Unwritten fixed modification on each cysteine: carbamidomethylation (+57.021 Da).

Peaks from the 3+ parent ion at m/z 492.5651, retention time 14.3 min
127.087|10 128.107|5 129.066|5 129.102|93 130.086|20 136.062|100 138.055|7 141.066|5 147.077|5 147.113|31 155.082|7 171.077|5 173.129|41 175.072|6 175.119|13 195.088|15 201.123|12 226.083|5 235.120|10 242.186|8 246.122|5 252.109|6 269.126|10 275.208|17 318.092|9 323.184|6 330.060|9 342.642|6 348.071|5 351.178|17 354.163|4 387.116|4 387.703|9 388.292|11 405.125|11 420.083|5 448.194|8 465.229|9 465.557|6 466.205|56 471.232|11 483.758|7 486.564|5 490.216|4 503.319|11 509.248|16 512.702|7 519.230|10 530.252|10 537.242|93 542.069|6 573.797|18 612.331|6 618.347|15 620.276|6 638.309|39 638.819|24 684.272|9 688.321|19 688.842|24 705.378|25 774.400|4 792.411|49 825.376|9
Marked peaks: 147.11 = y1, 275.21 = y2, 388.29 = y3, 503.32 = y4, 618.35 = y5, 705.38 = y6, 792.41 = y7, 195.09 = b2, 252.11 = b3, 351.18 = b4, 466.21 = b5, 537.24 = b6, 269.13 = b6(2+), 684.27 = b7, 342.64 = b7(2+), 129.10 = y1-18, 130.09 = y1-17, 774.40 = y7-18, 387.70 = y7-18(2+), 448.19 = b5-18, 519.23 = b6-18, 620.28 = b7-64, 323.18 = a4, 509.25 = a6, 471.23 = precursor-64(3+), 486.56 = precursor-18(3+), 147.08 = internal-SS-28, 175.07 = internal-SS, 242.19 = internal-LK, 318.09 = internal-SDD, 405.13 = internal-SSDD
Peptide call: HGGVDAM(ox)SSDDLKK (confidence 99%)
Molecular formula: C59H98N18O24S
Mass error: +0.9 ppm
Share of listed intensity explained: 57%
Bonds covered: 12 of 13
Residues the ladder does not order: H1-G2

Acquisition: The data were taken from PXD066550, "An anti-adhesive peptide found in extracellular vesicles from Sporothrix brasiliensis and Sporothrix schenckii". The sample under study is from Sporothrix sp. Digestion protease: trypsin. Run on Orbitrap Exploris 480, fragmented with HCD.